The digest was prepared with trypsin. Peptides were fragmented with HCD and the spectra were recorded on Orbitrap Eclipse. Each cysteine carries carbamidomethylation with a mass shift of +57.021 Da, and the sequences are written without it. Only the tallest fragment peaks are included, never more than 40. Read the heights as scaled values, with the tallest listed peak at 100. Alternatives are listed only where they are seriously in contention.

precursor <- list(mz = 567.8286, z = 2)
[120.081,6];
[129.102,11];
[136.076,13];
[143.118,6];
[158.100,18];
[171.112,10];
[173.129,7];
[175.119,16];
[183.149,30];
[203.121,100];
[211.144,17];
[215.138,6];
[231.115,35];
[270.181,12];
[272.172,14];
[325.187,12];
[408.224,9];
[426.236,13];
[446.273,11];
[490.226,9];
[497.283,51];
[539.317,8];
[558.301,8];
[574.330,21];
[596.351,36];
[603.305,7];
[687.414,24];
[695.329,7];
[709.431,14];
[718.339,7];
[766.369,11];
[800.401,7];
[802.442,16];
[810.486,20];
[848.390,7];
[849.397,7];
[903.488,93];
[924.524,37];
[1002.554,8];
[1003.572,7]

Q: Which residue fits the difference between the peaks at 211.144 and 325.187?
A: The gap is 114.043, which matches asparagine (N), residue mass 114.043.

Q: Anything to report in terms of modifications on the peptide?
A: Negative.

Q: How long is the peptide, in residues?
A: A total of 10 residues.

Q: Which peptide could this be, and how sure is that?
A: PLNTIVPPQR - 0.90

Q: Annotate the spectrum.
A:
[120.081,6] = ?;
[129.102,11] = ?;
[136.076,13] = ?;
[143.118,6] = ?;
[158.100,18] = ?;
[171.112,10] = ?;
[173.129,7] = ?;
[175.119,16] = y1;
[183.149,30] = a2;
[203.121,100] = ?;
[211.144,17] = b2;
[215.138,6] = ?;
[231.115,35] = ?;
[270.181,12] = ?;
[272.172,14] = ?;
[325.187,12] = b3;
[408.224,9] = b4-H2O;
[426.236,13] = b4;
[446.273,11] = ?;
[490.226,9] = ?;
[497.283,51] = y4;
[539.317,8] = b5;
[558.301,8] = ?;
[574.330,21] = ?;
[596.351,36] = y5;
[603.305,7] = ?;
[687.414,24] = ?;
[695.329,7] = ?;
[709.431,14] = y6;
[718.339,7] = ?;
[766.369,11] = ?;
[800.401,7] = ?;
[802.442,16] = ?;
[810.486,20] = y7;
[848.390,7] = ?;
[849.397,7] = ?;
[903.488,93] = ?;
[924.524,37] = y8;
[1002.554,8] = ?;
[1003.572,7] = ?

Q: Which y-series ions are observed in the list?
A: y1, y4, y5, y6, y7 and y8.

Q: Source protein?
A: Cancer-associated gene 1 protein-like (I79_008472, G3HD93), residues 484 to 493; number of other genes with the same peptide: 1.